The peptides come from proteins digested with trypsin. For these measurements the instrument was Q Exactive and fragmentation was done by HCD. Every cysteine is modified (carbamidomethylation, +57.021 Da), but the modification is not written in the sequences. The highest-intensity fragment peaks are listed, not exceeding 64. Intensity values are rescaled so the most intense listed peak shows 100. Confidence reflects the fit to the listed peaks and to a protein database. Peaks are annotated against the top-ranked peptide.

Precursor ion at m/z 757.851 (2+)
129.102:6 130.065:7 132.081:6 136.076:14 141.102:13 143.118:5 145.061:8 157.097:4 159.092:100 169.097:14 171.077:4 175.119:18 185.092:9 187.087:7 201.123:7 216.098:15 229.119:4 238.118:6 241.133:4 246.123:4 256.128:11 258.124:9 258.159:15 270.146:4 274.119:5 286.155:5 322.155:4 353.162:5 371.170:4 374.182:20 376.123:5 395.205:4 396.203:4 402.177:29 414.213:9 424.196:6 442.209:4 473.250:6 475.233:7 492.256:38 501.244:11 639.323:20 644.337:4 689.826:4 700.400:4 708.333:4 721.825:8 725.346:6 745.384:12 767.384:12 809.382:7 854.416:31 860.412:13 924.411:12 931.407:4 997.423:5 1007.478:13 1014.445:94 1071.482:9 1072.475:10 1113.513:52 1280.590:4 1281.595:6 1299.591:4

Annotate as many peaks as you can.
175.119 [y1] | 395.205 [y3] | 492.256 [y4] | 639.323 [y5] | 767.384 [y6] | 854.416 [y7] | 1014.445 [y8] | 1113.513 [y9] | 1299.591 [y10] | 145.061 [b2] | 216.098 [b3] | 402.177 [b4] | 501.244 [b5] | 475.233 [y4-NH3] | 997.423 [y8-NH3] | 374.182 [a4] | 473.250 [a5] | 258.124 [internal AW] | 258.159 [internal WV-CO] | 286.155 [internal WV] | 414.213 [internal GAWV] | 136.076 [immonium Y] | 159.092 [immonium W]

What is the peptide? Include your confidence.
  SGAWVCSQFPGYR (prob. 0.99)

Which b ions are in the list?
b2, b3, b4 and b5.